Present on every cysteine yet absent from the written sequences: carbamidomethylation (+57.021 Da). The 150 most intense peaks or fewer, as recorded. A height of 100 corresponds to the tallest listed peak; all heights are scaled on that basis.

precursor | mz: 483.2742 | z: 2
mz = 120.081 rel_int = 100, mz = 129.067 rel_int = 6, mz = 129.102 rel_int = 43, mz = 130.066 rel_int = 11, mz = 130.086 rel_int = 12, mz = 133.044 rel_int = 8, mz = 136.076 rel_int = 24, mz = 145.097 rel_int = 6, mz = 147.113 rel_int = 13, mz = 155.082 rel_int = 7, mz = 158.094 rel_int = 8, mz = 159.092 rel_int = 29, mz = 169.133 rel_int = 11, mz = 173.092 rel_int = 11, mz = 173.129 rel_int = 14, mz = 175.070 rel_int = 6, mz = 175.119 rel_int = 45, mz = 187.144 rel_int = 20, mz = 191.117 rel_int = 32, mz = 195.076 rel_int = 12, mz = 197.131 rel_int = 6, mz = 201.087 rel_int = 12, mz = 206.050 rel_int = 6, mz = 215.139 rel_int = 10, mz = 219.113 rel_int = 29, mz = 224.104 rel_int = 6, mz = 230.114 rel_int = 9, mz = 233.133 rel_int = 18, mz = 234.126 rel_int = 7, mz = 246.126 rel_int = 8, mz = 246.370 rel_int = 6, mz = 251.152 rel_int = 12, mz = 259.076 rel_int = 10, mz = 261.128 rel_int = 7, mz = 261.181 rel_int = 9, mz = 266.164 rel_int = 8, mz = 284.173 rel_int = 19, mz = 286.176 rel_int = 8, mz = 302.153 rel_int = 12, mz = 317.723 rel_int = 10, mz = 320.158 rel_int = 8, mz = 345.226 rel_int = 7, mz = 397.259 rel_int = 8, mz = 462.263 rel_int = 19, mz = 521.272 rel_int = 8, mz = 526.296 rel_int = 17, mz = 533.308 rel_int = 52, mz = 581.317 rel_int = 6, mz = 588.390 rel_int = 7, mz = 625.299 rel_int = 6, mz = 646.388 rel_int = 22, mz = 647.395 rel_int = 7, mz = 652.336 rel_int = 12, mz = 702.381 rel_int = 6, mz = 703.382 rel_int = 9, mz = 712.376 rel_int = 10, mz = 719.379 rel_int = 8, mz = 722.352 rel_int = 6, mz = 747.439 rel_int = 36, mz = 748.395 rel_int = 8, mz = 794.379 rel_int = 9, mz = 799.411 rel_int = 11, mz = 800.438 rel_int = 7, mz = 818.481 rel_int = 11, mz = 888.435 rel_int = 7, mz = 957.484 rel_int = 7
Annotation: y1 +R 175.119, y4 +TVS 462.263, y5 +A 533.308, y6 +L 646.388, y7 +T 747.439, y8 +A 818.481, b2 +FA 219.113, b3 +T 320.158, y1-NH3 158.094, b3-H2O 302.153, a2 191.117, internal AT-CO 145.097, internal AT-H2O 155.082, internal AT 173.092, internal TL-CO 187.144, internal TL 215.139, internal ATL 286.176, immonium F 120.081, y6 13C 647.395
Top hit: FATLATVSR (99%)
Mods: none; Formula: C43H72N12O13; Precursor mass error: -0.3 ppm; Intensity explained: 47%; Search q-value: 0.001; Precursor neutral mass: 964.534 Da; Order taken from the database: T6-S8
Probably mixed in: TQM(ox)LSASWELHK, 3+, precursor 482.91. Ions: y1 147.113, b2 230.114, y2 284.173, y3 397.259, y4 526.296, y5 712.376, y6 799.411, y8 957.484

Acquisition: The digest was prepared with trypsin. MS/MS acquired on Q Exactive HF.